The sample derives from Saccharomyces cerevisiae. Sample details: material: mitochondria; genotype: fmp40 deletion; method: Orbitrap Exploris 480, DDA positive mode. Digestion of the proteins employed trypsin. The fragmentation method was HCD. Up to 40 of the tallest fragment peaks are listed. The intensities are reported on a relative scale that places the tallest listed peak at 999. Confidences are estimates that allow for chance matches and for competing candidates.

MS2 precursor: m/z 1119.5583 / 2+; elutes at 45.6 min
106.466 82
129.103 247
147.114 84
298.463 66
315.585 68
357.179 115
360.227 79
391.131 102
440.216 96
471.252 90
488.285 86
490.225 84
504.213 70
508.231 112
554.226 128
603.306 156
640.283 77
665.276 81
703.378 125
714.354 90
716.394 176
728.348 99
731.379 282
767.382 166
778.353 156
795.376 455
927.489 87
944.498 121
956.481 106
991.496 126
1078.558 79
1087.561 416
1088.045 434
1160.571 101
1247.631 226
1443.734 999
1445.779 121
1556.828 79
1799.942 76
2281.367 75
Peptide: KYM(+15.99)DQLPVSSELDIDQNVK
How sure: high, 99%
PTMs: oxidation on M3; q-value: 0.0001; From protein: Altered inheritance of mitochondria protein 41, mitochondrial (AIM41, Q12032); Taxon: Saccharomyces cerevisiae; Order not shown by the fragments: K1-D4, P7-V8, S10-E11, L12-D13, N17-V18
Peak assignments: {"129.103": "y1-18", "147.114": "y1", "357.179": "internal-DQL", "360.227": "y3", "391.131": "internal-M(+15.99)DQ", "471.252": "y4-17", "488.285": "y4", "504.213": "internal-M(+15.99)DQL", "554.226": "b4", "603.306": "y5", "716.394": "y6", "731.379": "b6-64", "767.382": "a6", "778.353": "b6-17", "795.376": "b6", "927.489": "y8-17", "944.498": "y8", "991.496": "b8", "1087.561": "precursor-64^2", "1160.571": "y10", "1247.631": "y11", "1443.734": "y13", "1556.828": "y14"}